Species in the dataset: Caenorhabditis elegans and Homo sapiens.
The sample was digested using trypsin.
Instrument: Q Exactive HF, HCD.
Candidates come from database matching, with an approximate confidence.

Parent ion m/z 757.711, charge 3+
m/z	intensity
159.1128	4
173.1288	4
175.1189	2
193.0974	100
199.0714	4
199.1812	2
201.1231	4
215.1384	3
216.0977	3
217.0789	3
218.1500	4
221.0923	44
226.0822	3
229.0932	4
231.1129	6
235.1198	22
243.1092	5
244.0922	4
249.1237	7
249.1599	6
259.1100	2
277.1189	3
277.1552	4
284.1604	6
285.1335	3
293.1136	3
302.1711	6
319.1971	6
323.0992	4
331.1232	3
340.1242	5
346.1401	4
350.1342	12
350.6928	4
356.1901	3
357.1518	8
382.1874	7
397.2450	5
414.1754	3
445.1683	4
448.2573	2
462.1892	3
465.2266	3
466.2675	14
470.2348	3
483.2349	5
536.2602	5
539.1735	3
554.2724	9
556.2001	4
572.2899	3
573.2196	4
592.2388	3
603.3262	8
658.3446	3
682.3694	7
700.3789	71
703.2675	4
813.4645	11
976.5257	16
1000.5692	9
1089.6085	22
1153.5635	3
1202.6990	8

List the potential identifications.
GYEFSENNQILYIPHFTAK, 0.99

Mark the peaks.
a2	193.0974
y6	700.3789
b2	221.0923
y9	1089.6085
internal PH	235.1198
y8	976.5257
y4	466.2675
b3	350.1342
y7	813.4645
internal PHFTA	554.2724
internal NNQ	357.1518
y5	603.3262
y10	1202.6990
internal FT	249.1237
y6-H2O	682.3694
internal PHF	382.1874
internal FT-H2O	231.1129
y3	319.1971
internal LY-CO	249.1599
internal NQ	243.1092
internal PHFT	483.2349
y6++	350.6928
y2-NH3	201.1231
internal LY	277.1552
internal NN	229.0932
internal EN	244.0922
y2	218.1500
internal SENN	445.1683
internal EN-H2O	226.0822
internal NNQI	470.2348
internal EF	277.1189
internal HF	285.1335
internal SEN	331.1232
internal YE	293.1136
internal NQI	356.1901
internal EN-CO	216.0977
y4-H2O	448.2573
internal EF-H2O	259.1100

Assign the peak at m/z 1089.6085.
The ion y9 accounts for m/z 1089.6085: the last 9 residues (LYIPHFTAK), charge 1+.

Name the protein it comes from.
NCAM (Neural cell adhesion molecule) homolog (ncam-1, Q8MQ86, Caenorhabditis elegans), residues 194 to 212.

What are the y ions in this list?
y2, y3, y4, y5, y6, y7, y8, y9 and y10.

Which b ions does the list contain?
b2 and b3.